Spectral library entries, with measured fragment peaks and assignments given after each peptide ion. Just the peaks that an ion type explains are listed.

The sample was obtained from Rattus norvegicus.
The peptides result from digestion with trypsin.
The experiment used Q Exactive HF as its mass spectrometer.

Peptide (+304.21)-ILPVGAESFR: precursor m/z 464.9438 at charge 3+
[120.0808,62] <imm F>,
[158.0924,37] <y1-NH3>,
[169.1335,130] <internal-PV-CO>,
[175.1189,94] <y1>,
[197.1286,29] <internal-PV>,
[207.1129,30] <internal-SF-CO>,
[235.1078,17] <internal-SF>,
[254.1501,32] <internal-PVG>,
[258.1083,15] <internal-GAE>,
[305.1609,47] <y2-NH3>,
[305.2144,66] <cleaved tag>,
[322.1875,22] <y2>,
[345.1397,17] <internal-GAES>,
[390.3037,119] <a1>,
[392.1928,34] <y3-NH3>,
[409.2194,135] <y3>,
[418.2985,574] <b1>,
[503.3880,42] <a2>,
[520.2517,21] <y4-H2O>,
[521.2327,10] <y4-NH3>,
[531.3826,999] <b2>,
[538.2620,105] <y4>,
[609.2992,67] <y5>,
[628.4355,32] <b3>,
[648.3095,16] <y6-H2O>,
[649.2924,26] <y6-NH3>,
[666.3207,747] <y6>,
[727.5040,18] <b4>,
[765.3890,212] <y7>,
[784.5248,23] <b5>,
[862.4413,135] <y8>
Probability correct: 0.99

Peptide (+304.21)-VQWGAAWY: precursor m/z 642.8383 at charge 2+
[136.0757,64] <imm Y>,
[159.0916,999] <imm W>,
[182.0811,28] <y1>,
[230.1288,53] <internal-AW-CO>,
[244.1080,22] <internal-WG>,
[258.1237,67] <internal-AW>,
[305.2144,37] <cleaved tag>,
[315.1451,25] <internal-QW>,
[368.1602,50] <y2>,
[376.2879,48] <a1>,
[404.2828,205] <b1>,
[504.3466,16] <a2>,
[532.3415,330] <b2>,
[690.4259,49] <a3>,
[718.4210,131] <b3>,
[758.4161,14] <b4-NH3>,
[775.4421,480] <b4>,
[818.4842,112] <a5>,
[829.4518,14] <b5-NH3>,
[846.4789,501] <b5>,
[889.5215,71] <a6>,
[900.4875,11] <b6-NH3>,
[917.5161,374] <b6>,
[1103.5957,28] <b7>
Probability correct: 0.99

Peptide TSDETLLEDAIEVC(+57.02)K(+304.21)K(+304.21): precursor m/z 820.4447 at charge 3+
[161.0920,114] <a2>,
[171.0763,77] <b2-H2O>,
[187.1439,90] <internal-TL-CO>,
[189.0868,93] <b2>,
[203.0662,88] <internal-SD>,
[215.1389,124] <internal-TL>,
[245.0767,205] <internal-DE>,
[286.1033,203] <b3-H2O>,
[304.1139,212] <b3>,
[305.2142,104] <cleaved tag>,
[328.1138,211] <internal-DET-H2O>,
[332.1088,105] <internal-SDE>,
[346.1243,193] <internal-DET>,
[358.1607,74] <internal-LED>,
[405.1611,67] <a4>,
[415.1462,183] <b4-H2O>,
[429.1981,141] <internal-LEDA>,
[433.1567,204] <b4>,
[451.3198,275] <y1>,
[516.1935,265] <b5-H2O>,
[534.2040,122] <b5>,
[629.2775,228] <b6-H2O>,
[647.2881,126] <b6>,
[742.3616,91] <b7-H2O>,
[883.6217,182] <y2>,
[1043.6523,707] <y3>,
[1142.7207,573] <y4>,
[1253.7539,108] <y5-H2O>,
[1271.7635,935] <y5>,
[1384.8480,557] <y6>,
[1455.8846,668] <y7>,
[1570.9110,738] <y8>,
[1681.9424,154] <y9-H2O>,
[1699.9534,999] <y9>,
[1813.0374,948] <y10>,
[1926.1217,313] <y11>,
[2027.1691,170] <y12>
Probability correct: 0.99